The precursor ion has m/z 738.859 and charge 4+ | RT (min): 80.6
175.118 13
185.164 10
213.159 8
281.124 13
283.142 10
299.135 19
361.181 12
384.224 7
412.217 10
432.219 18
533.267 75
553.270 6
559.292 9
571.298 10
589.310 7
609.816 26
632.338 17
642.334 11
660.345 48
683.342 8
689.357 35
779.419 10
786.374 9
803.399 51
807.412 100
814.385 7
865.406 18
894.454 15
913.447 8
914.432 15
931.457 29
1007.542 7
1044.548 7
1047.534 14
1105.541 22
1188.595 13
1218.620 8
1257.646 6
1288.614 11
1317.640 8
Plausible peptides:
* (+43.01)-M(+15.99)HPALSAFPSNIFYEGSLQNGVTAADR 90%
Modifications: carbamylation on the N-terminus and oxidation on M1 | Molecular formula: C129H194N36O42S | Intensity explained: 47% | Cleavages seen: 12 of 26 | Protein match: Regulator of nonsense transcripts 1 (UPF1, Q92900) | Organism: Homo sapiens | Order not fixed by the main ion series: M1-I12, F13-Y14, G16-S17, A25-D26
Peak assignments: 175.118 (y1), 281.124 (PSN-H2O internal), 299.135 (PSN internal), 361.181 (y3), 412.217 (PSNI internal), 432.219 (y4), 533.267 (y5), 632.338 (y6), 689.357 (y7), 786.374 (y8-NH3), 803.399 (y8), 814.385 (y15++), 913.447 (y9-H2O), 931.457 (y9), 1044.548 (y10), 1188.595 (y12), 1317.640 (y13)

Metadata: Sample from Homo sapiens. Experimental condition: strain: NB4; material: cells; medium: RPMI-1640; method: label-free nanoLC-MS/MS, Q Exactive, Top10 HCD. Digestion protease: trypsin. Tandem mass spectra were obtained by HCD.